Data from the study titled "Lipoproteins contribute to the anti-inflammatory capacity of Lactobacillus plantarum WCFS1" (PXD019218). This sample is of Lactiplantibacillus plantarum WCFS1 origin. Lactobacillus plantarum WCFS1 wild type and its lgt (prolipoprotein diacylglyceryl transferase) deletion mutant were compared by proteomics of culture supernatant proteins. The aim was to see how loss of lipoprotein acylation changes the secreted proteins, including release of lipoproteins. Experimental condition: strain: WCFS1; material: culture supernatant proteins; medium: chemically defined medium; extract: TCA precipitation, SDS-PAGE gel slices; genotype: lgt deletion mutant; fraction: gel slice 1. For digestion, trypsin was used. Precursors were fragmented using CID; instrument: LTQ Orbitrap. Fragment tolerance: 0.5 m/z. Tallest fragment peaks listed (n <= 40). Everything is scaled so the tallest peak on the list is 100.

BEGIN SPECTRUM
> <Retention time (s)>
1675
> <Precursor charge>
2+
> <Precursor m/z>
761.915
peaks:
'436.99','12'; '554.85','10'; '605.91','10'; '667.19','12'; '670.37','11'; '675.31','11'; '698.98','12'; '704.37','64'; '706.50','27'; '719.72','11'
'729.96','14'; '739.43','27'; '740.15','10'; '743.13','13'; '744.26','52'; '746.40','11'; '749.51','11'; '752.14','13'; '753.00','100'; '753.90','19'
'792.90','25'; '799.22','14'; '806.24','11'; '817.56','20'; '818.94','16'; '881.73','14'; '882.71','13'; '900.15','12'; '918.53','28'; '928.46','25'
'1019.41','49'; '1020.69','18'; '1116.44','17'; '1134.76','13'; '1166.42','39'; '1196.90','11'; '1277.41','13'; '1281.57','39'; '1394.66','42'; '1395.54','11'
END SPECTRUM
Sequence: KLDFTTLSNEQVK (very high, 99%)
Elemental formula: C67H111N17O23
Taxon: Lactiplantibacillus plantarum
Precursor neutral mass: 1521.815 Da
Termini: one end was not made by the enzyme
Annotation:
704.37	y6
706.50	b6
753.00	prec-H2O(2+)
817.56	y7
918.53	y8
1019.41	y9
1020.69	b9
1166.42	y10
1281.57	y11
1394.66	y12
1395.54	y12 isotope